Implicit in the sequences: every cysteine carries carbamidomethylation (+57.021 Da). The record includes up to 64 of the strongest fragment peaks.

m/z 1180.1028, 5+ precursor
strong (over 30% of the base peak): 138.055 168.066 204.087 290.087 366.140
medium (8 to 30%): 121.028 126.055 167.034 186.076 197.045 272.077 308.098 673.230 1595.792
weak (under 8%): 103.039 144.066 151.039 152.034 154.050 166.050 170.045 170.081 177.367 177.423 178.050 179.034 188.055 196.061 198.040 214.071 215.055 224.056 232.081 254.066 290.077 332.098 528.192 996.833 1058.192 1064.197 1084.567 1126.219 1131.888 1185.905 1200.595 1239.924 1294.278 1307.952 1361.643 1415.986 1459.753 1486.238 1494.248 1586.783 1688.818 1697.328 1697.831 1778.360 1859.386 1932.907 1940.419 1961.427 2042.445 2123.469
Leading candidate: unidentified
Precursor neutral mass: 5895.478 Da

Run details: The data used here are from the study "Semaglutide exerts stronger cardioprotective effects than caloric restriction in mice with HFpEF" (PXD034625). The sample was obtained from Mus musculus. Sample details: material: blood plasma. The protease here was trypsin. Precursor fragmentation: HCD.